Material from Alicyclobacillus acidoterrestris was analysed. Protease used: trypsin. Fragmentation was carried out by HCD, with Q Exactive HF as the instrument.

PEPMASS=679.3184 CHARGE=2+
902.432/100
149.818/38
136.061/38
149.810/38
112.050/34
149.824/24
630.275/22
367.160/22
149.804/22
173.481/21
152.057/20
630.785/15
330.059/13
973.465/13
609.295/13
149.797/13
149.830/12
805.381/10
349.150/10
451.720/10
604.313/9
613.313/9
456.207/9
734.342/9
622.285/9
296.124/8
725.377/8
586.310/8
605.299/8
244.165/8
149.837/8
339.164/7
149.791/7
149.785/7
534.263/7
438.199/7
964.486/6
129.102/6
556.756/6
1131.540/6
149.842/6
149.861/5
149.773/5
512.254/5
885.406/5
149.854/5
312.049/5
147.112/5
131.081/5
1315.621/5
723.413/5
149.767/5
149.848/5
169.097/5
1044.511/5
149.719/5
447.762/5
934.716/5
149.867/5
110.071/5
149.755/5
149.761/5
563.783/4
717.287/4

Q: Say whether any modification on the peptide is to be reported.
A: No, nothing to report.

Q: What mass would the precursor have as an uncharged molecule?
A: 1356.622 Da [(m/z − 1.00728) × 2].

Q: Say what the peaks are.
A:
m/z 534.263: y5
m/z 605.299: y6
m/z 734.342: y7
m/z 805.381: y8
m/z 902.432: y9
m/z 451.720: y9²⁺
m/z 973.465: y10
m/z 1044.511: y11
m/z 1131.540: y12
m/z 456.207: b5
m/z 885.406: y9-NH3
m/z 296.124: b3-H2O
m/z 367.160: b4-H2O
m/z 438.199: b5-H2O

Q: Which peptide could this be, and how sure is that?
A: EPSAAPAEAASSNR
Confidence: confident, 99%
Next best: none

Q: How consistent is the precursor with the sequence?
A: The calculated m/z equals 679.3208; accordingly, the error equals -3.5 ppm.